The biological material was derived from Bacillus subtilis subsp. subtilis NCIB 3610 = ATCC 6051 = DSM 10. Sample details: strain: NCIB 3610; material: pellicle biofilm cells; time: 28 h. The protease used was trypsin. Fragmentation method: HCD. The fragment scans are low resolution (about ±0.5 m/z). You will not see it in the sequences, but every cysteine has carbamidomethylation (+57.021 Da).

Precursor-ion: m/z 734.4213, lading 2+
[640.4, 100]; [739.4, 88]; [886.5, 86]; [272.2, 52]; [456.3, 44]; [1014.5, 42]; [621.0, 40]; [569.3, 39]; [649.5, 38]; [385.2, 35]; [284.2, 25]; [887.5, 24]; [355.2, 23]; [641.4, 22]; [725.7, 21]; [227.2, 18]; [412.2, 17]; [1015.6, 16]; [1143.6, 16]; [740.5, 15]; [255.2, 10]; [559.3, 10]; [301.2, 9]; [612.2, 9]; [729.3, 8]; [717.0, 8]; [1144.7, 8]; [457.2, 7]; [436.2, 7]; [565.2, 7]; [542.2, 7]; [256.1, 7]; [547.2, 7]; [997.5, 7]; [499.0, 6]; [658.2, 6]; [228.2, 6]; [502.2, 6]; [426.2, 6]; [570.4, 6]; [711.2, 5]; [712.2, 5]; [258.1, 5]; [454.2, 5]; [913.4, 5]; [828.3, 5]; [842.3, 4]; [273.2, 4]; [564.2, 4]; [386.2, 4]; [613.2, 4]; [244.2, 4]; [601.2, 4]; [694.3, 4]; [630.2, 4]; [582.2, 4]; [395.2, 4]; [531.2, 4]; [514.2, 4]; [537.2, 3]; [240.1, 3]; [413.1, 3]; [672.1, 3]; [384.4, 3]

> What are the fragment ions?
272.2 = y_2, 385.2 = y_3, 456.3 = y_4, 569.3 = y_5, 640.4 = y_6, 739.4 = y_7, 886.5 = y_8, 1014.5 = y_9, 1143.6 = y_10, 621.0 = y_11^2+, 649.5 = y_12^2+, 454.2 = b_5, 582.2 = b_6, 729.3 = b_7, 828.3 = b_8, 255.2 = y_2-NH3, 997.5 = y_9-NH3, 436.2 = b_5-H2O, 564.2 = b_6-H2O, 565.2 = b_6-NH3, 426.2 = a_5, 725.7 = prec-H2O^2+, 386.2 = y_3 13C, 457.2 = y_4 13C, 570.4 = y_5 13C, 641.4 = y_6 13C, 740.5 = y_7 13C, 887.5 = y_8 13C, 1015.6 = y_9 13C, 1144.7 = y_10 13C

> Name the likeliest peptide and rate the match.
  GIGPEQFVALALPR [almost certain, 99%]

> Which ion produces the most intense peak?
Identity of m/z 640.4: y_6 - the last 6 residues (ALALPR), charge 1+.